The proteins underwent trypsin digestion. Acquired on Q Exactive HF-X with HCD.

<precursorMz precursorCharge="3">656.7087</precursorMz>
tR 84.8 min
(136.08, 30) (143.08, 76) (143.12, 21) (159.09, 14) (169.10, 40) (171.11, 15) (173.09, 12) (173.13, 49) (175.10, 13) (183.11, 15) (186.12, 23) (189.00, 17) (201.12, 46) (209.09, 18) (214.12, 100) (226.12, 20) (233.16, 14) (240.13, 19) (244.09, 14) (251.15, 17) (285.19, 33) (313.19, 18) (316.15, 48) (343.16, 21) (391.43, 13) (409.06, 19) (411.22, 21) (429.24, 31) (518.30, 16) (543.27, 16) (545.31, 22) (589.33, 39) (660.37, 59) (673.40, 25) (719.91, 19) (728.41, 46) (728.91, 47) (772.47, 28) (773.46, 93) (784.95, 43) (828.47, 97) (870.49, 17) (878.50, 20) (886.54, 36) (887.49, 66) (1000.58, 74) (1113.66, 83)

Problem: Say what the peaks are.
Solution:
- 143.08: b(2)
- 143.12: internal AV-CO
- 171.11: internal AV
- 173.13: internal SL-CO
- 183.11: internal SL-H2O
- 186.12: a(3)
- 201.12: internal SL
- 214.12: b(3)
- 244.09: internal EN
- 285.19: a(4)
- 313.19: b(4)
- 343.16: internal ENV
- 429.24: internal VSLE
- 545.31: y(4)
- 673.40: y(5)
- 719.91: y(12)-NH3²⁺
- 728.41: y(12)²⁺
- 728.91: y(12)²⁺ M+1
- 772.47: y(6)
- 784.95: y(13)²⁺
- 828.47: y(14)²⁺
- 887.49: y(7)
- 1000.58: y(8)
- 1113.66: y(9)

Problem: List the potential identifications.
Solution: AAAVSLENVLLDVKELQR (very strong)